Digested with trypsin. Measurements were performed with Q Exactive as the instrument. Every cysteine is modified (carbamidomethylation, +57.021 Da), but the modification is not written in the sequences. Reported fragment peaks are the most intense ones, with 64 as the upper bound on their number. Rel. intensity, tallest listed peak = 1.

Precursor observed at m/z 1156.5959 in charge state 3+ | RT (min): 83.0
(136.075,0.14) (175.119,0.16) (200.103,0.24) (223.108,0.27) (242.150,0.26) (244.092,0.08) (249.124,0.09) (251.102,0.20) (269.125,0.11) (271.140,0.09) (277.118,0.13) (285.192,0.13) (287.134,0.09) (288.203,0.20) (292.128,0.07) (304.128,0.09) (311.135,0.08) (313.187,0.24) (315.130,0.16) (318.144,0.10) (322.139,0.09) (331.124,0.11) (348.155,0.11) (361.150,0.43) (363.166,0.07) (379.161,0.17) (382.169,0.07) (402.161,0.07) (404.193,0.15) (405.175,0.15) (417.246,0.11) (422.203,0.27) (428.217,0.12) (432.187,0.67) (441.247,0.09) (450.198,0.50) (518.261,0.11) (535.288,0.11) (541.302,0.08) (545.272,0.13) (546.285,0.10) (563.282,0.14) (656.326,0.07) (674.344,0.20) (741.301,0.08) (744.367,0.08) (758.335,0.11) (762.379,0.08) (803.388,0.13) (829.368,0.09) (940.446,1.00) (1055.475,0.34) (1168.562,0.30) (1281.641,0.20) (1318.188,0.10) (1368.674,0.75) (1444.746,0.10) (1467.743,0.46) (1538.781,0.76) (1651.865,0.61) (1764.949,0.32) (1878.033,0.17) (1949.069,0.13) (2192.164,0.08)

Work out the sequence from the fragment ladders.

For the precursor at m/z 1156.5959 in charge state 3+, the neutral mass is 3466.766 Da.

y series (read from the C-terminus; start 19.018, water plus a proton):
y1 175.119: +156.101 = R
y2 288.203: +113.084 = L/I
y3 417.246: +129.043 = E
y4 546.285: +129.039 = E
y5 674.344: +128.059 = Q
y6 803.388: +129.044 = E
y7 940.446: +137.058 = H
y8 1055.475: +115.029 = D
y9 1168.562: +113.087 = L/I
y10 1281.641: +113.079 = L/I
y11 1368.674: +87.033 = S
y12 1467.743: +99.069 = V
y13 1538.781: +71.038 = A
y14 1651.865: +113.084 = L/I
y15 1764.949: +113.084 = L/I
y16 1878.033: +113.084 = L/I
y17 1949.069: +71.036 = A
y19 2192.164: +243.095 = perhaps D + Q, or E + N, or G + W (order unknown)
Step from the final y ion to the whole peptide (MH+): 1275.61 = a gap (residues unknown)

b series, reading in from the N-terminus, initial value a proton (1.007):
b2 251.102: +250.095 = perhaps S + Y (order unknown)
b3 322.139: +71.037 = A
b4 379.161: +57.022 = G
b5 450.198: +71.037 = A
b6 563.282: +113.084 = L/I
b8 762.379: +199.097 = perhaps A + Q (order unknown)

Between the cleavages of b 762.379 and y 2192.164, by the precursor mass: 514.24 = a gap (residues unknown)

Result: <gap 250.095>AGAL<gap 199.097><gap 514.24><gap 243.095>ALLLAVSLLDHEQEELR, incomplete where a mass is shown. I and L are not distinguished.

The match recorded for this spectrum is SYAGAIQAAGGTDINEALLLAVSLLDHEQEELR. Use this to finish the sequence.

- SY: calculated 250.095, observed 250.095
- QA: calculated 199.096, observed 199.097
- AGGTDI: calculated 514.239, observed 514.24
- NE: calculated 243.086, observed 243.095
Peptide mass: 3466.758 Da (calculated).

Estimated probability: 99%
Fragment assignments: {"immonium Y": 136.075, "y1": 175.119, "internal QA": 200.103, "a2": 223.108, "internal IQ": 242.150, "internal NE": 244.092, "b2": 251.102, "internal QAA": 271.140, "internal AGGT": 287.134, "y2": 288.203, "internal YAG": 292.128, "b3-H2O": 304.128, "internal AIQ": 313.187, "internal NEA": 315.130, "b3": 322.139, "internal GGTD": 331.124, "b4-H2O": 361.150, "internal YAGA": 363.166, "b4": 379.161, "y3": 417.246, "a5": 422.203, "internal INEA": 428.217, "b5-H2O": 432.187, "b5": 450.198, "a6": 535.288, "b6-H2O": 545.272, "y4": 546.285, "b6": 563.282, "y5": 674.344, "b8-H2O": 744.367, "b8": 762.379, "y6": 803.388, "y7": 940.446, "y8": 1055.475, "y9": 1168.562, "y10": 1281.641, "y24++": 1318.188, "y11": 1368.674, "y27-NH3++": 1444.746, "y12": 1467.743, "y13": 1538.781, "y14": 1651.865, "y15": 1764.949, "y16": 1878.033, "y17": 1949.069, "y19": 2192.164}